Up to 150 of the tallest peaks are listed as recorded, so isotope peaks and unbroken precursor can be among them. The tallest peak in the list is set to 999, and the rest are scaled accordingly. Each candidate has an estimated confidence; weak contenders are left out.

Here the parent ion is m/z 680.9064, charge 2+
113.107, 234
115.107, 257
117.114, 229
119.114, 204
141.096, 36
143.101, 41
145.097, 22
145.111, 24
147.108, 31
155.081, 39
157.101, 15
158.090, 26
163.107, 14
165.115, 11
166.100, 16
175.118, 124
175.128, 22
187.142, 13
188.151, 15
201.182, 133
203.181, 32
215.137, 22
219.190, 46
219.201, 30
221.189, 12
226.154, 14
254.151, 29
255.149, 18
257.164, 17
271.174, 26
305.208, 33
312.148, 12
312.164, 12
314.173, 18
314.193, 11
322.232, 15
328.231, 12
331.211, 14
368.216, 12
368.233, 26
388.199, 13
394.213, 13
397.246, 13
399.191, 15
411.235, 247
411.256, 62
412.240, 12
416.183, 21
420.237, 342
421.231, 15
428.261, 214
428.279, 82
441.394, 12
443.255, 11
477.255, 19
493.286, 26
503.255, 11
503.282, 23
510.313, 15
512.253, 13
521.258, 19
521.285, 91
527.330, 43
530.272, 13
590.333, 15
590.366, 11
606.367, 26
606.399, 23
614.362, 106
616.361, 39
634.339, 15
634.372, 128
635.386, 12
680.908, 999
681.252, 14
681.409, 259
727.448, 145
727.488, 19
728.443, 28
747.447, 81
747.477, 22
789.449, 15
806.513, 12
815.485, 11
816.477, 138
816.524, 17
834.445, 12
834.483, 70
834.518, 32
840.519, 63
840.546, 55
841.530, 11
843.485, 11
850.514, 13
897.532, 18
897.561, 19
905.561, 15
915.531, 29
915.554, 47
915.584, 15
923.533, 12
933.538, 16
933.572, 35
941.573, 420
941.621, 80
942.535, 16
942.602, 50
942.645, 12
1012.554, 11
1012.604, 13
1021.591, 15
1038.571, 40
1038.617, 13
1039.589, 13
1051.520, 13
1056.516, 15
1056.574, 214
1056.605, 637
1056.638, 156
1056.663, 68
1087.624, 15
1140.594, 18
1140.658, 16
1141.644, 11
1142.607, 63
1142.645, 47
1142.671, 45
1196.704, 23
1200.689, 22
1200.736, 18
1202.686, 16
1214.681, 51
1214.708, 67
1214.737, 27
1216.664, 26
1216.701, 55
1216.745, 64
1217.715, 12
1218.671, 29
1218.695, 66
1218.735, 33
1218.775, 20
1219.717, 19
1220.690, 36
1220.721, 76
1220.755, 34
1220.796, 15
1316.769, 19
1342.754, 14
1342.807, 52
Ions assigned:
reporter: 113.107
reporter: 115.107
reporter: 117.114
reporter: 119.114
internal PG: 155.081
y1-NH3: 158.090
y1: 175.118
internal TL-CO: 187.142
internal TL: 215.137
internal VPG: 254.151
y2-NH3: 257.164
y3: 331.211
internal LSVP: 397.246
y4-NH3: 411.235
y4-NH3 isotope: 412.240
b1: 420.237
y4: 428.261
a2: 493.286
b2-H2O: 503.282
y5-NH3: 510.313
b2: 521.285
y5: 527.330
a3: 606.367
y6: 614.362
b3-H2O: 616.361
b3: 634.372
parent++: 680.908
parent++ isotope: 681.409
y7: 727.448
b4: 747.447
b5-H2O: 816.477
b5: 834.483
y8: 840.519
y8 isotope: 841.530
a6: 905.561
b6-H2O: 915.554
b6: 933.572
y9: 941.573
b7-H2O: 1012.604
b8: 1087.624
Top hit: [iTRAQ8plex]-DTLLSVPGVR, 99%
Chemical formula: C53[13C]7H105N16[15N]O18 | Theoretical neutral mass: 1359.8029 Da | Explained intensity: 56% | Bonds covered: 9 of 9 | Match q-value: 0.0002 | From protein: Probable proton-coupled zinc antiporter SLC30A3 (SLC30A3, A0ABI7X853) | Residues: 307-316 | Organism: Felis catus | Neutral mass: 1359.798 Da

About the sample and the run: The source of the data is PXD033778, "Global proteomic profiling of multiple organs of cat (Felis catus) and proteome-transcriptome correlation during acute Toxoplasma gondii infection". The sample originates from Felis catus. Cats were orally infected with Toxoplasma gondii PRU cysts or given PBS, and six organs were harvested on day 7 post-infection. iTRAQ 8-plex proteomics compared infected and control cats in each organ. Sample conditions: time: 7 days post-infection. Protein digestion was performed with trypsin. MS used: TripleTOF 5600.